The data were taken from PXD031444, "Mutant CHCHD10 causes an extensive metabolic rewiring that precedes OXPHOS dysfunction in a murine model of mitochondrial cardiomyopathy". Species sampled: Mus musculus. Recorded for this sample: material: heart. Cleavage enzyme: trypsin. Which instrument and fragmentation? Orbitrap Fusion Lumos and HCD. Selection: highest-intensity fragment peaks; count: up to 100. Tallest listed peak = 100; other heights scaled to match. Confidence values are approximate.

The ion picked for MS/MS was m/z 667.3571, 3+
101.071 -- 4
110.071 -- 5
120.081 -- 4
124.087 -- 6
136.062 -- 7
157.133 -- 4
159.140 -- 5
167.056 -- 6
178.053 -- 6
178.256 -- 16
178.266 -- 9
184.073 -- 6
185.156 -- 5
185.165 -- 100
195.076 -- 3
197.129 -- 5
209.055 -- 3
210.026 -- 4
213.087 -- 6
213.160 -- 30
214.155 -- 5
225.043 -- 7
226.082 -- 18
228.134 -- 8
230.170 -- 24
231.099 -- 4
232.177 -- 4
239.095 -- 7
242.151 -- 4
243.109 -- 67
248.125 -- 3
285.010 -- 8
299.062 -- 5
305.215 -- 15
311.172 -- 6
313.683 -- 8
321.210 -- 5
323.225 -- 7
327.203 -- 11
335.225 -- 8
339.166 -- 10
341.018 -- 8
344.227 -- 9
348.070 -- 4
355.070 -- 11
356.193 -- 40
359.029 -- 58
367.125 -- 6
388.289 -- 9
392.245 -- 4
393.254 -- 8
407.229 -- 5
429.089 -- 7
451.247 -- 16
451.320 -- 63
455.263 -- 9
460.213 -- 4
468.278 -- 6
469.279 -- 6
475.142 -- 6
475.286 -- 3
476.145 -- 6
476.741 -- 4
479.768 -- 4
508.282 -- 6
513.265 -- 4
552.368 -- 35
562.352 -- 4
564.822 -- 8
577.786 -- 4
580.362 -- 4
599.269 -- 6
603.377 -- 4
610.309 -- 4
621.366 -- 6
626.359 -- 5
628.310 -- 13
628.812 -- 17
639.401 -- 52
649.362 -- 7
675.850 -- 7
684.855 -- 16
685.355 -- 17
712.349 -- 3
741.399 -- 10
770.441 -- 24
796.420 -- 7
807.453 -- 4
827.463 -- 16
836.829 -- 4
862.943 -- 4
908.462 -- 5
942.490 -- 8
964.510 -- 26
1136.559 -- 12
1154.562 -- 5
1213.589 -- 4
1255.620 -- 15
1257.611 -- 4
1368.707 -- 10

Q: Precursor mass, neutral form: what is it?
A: The value is 1999.049 Da, the product of (m/z − 1.00728) and 3.

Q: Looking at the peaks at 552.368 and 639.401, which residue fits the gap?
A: A gap of 87.033 fits serine (S), residue mass 87.032.

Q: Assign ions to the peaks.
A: {"101.071": "Imm-Q", "185.165": "a2", "213.160": "b2", "305.215": "cleaved tag", "327.203": "b3", "356.193": "int. INQ", "451.320": "y1", "455.263": "b4", "469.279": "int. INQI", "552.368": "y2", "639.401": "y3", "770.441": "y4", "827.463": "y5", "942.490": "y6", "1154.562": "y8-CH4SO", "1213.589": "b11-NH3", "1255.620": "y9-CH4SO", "1368.707": "y10-CH4SO"}

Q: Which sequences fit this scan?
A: {"VINQILTEM(+15.99)DGMSTK(+304.21)": 0.90}

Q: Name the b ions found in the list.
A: b2, b3 and b4.

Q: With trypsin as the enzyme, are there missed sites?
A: None present.